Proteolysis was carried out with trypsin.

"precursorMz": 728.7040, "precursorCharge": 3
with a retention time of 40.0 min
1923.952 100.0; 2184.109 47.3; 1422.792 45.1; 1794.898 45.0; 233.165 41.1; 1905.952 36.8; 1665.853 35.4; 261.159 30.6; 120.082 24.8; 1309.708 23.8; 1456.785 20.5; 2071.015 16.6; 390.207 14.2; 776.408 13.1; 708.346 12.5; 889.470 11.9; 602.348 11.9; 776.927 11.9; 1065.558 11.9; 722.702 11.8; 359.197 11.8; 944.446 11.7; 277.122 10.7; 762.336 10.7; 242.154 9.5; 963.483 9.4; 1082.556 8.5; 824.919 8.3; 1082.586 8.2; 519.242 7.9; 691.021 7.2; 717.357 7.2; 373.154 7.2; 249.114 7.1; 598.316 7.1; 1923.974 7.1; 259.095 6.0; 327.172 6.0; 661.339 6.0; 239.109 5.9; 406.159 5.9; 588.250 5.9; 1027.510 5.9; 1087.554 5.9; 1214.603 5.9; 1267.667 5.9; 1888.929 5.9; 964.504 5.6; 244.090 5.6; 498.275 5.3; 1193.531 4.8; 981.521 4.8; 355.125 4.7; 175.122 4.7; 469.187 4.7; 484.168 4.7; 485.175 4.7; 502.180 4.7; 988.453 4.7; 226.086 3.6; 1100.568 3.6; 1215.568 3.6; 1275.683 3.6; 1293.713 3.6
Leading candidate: LFEENEINLTHIESRPSR [99%]
Modifications: none; Calculated monoisotopic mass: 2183.0971 Da; Precursor error: -3.2 ppm; Intensity explained: 77%; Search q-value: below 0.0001; Observed mass: 2183.090 Da; Order taken from the database: H11-E13, S14-R15, P16-S17
Annotated peaks:
- 120.082: imm. F
- 175.122: y1
- 226.086: int(EN-H2O)
- 233.165: a2
- 239.109: int(TH)
- 244.090: int(EN)
- 259.095: int(EE)
- 261.159: b2
- 277.122: int(FE)
- 359.197: y3
- 390.207: b3
- 406.159: int(FEE)
- 498.275: y4-NH3
- 502.180: int(EENE)
- 519.242: b4
- 598.316: y10++
- 602.348: y5
- 722.702: prec-H2O+++
- 762.336: b6
- 776.408: y13++
- 824.919: y14-NH3++
- 889.470: y15-NH3++
- 963.483: y8-H2O
- 964.504: y8-NH3
- 981.521: y8
- 1027.510: y17-NH3++
- 1065.558: y9-NH3
- 1082.556: y9
- 1309.708: y11
- 1422.792: y12
- 1665.853: y14
- 1794.898: y15
- 1905.952: b16-NH3
- 1923.952: y16
- 2071.015: y17
- 2184.109: prec